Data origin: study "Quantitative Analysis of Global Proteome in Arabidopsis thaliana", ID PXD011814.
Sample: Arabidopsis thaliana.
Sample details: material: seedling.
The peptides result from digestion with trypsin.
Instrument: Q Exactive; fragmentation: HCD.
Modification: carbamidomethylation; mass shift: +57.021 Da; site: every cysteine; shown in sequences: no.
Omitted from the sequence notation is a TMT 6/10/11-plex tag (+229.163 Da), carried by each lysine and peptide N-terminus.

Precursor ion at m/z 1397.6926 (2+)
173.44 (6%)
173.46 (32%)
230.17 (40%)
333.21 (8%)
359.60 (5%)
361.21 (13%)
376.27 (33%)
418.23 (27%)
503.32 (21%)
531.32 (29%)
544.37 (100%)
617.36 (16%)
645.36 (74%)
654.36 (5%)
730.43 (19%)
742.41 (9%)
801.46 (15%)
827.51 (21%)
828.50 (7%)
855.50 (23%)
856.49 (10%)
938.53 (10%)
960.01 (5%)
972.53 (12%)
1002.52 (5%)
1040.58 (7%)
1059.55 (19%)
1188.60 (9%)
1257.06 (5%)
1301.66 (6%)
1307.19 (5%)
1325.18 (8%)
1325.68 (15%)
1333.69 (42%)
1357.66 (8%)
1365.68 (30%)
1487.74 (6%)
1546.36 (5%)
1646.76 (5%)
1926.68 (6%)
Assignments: 230.17 whole tag | 333.21 a1 | 361.21 b1 | 376.27 y1 | 418.23 b2 | 503.32 a3 | 531.32 b3 | 544.37 y3 | 617.36 a4 | 645.36 b4 | 730.43 y5 | 742.41 b5 | 801.46 y6 | 855.50 b6 | 938.53 b7-64 | 972.53 y8 | 1002.52 b7 | 1059.55 y9 | 1188.60 y10 | 1301.66 y11 | 1365.68 precursor-64^2 | 1487.74 y13
Peptide call: MGINPIM(ox)M(ox)SAGELESGNAGEPAK (prob. 99%)
Formula: C111[13C]8H198N28[15N]2O40S3 | Monoisotopic mass: 2793.3753 Da | Error: -1.7 ppm | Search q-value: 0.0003 | Residues the ladder does not order: M8-A10, G11-E12, G16-N17, G19-E20, P21-A22